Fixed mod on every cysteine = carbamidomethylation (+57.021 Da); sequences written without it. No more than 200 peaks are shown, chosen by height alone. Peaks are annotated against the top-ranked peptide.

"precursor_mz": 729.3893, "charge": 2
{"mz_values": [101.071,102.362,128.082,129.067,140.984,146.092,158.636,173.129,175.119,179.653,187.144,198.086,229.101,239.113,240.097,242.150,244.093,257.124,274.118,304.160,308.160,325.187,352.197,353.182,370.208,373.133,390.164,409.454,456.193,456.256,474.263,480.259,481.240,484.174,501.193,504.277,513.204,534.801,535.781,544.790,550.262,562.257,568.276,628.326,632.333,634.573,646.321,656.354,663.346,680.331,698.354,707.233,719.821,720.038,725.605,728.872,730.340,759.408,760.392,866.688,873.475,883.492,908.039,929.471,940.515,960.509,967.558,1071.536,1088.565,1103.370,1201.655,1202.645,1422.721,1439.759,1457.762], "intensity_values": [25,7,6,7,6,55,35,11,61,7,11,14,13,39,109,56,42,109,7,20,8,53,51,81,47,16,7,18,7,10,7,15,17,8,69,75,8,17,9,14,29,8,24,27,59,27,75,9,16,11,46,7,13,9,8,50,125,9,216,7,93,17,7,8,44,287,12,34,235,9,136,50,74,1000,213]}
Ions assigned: [(175.119, "y1 +R"), (304.160, "y2 +E"), (504.277, "y4 +SI"), (632.333, "y5 +Q"), (760.392, "y6 +Q"), (873.475, "y7 +I"), (960.509, "y8 +S"), (1088.565, "y9 +Q"), (544.790, "y9++"), (1201.655, "y10 +I"), (257.124, "b2 +QQ"), (370.208, "b3 +I"), (1071.536, "y9-NH3"), (535.781, "y9-H2O++"), (656.354, "y11-H2O++"), (239.113, "b2-H2O"), (240.097, "b2-NH3"), (352.197, "b3-H2O"), (353.182, "b3-NH3"), (480.259, "b4-H2O"), (481.240, "b4-NH3"), (568.276, "b5-NH3"), (101.071, "a1"), (1457.762, "precursor"), (242.150, "internal QI")]
Possible identities: {"QQIQSIQQSIER": "very strong"}
Modified residues: none | Molecular formula: C60H104N20O22 | Matched intensity: 49% | Bonds covered: 9 of 11 | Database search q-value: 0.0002

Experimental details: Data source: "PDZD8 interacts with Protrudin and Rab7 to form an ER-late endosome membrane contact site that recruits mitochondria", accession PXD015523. The sample material stems from Homo sapiens. Conditions of this sample: strain: HCT116; material: cells; treatment: DSP crosslinking; extract: immunoprecipitation, on-bead tryptic digest. The protein sample was treated with trypsin for digestion. Acquisition was done on Q Exactive Plus. The software merged each recognised isotope cluster into one peak at charge 1.